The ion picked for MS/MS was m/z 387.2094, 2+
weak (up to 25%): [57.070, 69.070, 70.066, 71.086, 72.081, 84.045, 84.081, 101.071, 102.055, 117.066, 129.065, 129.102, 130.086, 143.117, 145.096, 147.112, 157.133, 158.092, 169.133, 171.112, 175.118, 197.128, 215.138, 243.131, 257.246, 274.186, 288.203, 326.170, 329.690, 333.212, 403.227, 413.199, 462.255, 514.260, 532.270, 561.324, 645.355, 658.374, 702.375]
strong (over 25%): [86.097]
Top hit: AGLEEVR
Confidence: 99%
PTMs: none
Chemical formula: C32H56N10O12
Monoisotopic mass: 772.4079 Da
Error: -4.7 ppm
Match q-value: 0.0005
Protein's organism: Nitrospira moscoviensis
Neutral mass: 772.404 Da
Peaks accounted for: 86.097 [imm L/I], 532.270 [y4], 274.186 [y2], 143.117 [int. GL-CO], 175.118 [y1], 403.227 [y3], 129.065 [b2], 72.081 [imm V], 101.071 [a2], 84.045 [imm E-H2O], 702.375 [y6], 514.260 [y4-H2O], 171.112 [int. GL], 215.138 [int. LE-CO], 102.055 [imm E], 645.355 [y5], 158.092 [y1-NH3], 243.131 [int. LE]

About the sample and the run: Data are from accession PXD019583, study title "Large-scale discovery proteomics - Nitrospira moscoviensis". Sample species: Nitrospira moscoviensis. Sample conditions: run type: fraction series; strain: M-1; genome: NZ_CP011801.1; material: cells; medium: NOB mineral salts medium with nitrite; setting: membrane bioreactor, steady state; extract: soluble protein fraction, high pH reversed-phase fractionated; fraction: high pH fraction 1. enzyme=trypsin. MS instrument: Q Exactive.